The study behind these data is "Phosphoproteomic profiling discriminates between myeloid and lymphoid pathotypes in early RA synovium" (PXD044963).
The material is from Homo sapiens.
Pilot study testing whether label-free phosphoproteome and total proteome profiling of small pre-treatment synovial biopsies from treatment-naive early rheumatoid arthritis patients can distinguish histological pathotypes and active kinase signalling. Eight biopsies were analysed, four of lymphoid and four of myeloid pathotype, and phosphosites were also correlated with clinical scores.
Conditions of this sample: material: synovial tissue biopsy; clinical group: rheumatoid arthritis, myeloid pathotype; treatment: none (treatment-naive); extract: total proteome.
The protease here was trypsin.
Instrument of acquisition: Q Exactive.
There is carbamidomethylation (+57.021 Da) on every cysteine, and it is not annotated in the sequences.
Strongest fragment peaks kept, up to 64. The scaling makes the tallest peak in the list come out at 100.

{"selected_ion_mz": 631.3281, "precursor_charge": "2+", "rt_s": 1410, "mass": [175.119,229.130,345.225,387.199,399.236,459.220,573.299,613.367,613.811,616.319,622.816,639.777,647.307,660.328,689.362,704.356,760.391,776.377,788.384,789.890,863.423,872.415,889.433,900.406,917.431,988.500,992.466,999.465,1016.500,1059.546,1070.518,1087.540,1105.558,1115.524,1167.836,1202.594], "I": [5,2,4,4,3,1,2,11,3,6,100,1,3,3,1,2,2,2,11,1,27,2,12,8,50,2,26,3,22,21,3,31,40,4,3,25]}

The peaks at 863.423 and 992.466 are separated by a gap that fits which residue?
The observed gap, 129.043, agrees with the residue mass of glutamate (E), 129.043.

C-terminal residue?
Arginine, written R.

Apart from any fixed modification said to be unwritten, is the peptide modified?
No reportable modification.

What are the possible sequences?
RLESSSQEVAR
Posterior probability: 99%

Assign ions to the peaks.
175.119 y1
229.130 y2-NH3
345.225 y3
399.236 b3
459.220 b8^2
573.299 b5
622.816 prec-NH3^2
660.328 b6
689.362 y6
760.391 a7
788.384 b7
863.423 y8
889.433 a8
900.406 b8-NH3
917.431 b8
988.500 a9
992.466 y9
999.465 b9-NH3
1016.500 b9
1059.546 a10
1070.518 b10-NH3
1087.540 b10
1105.558 y10

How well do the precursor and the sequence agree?
theoretical_mz=631.3284; error=-0.5 ppm.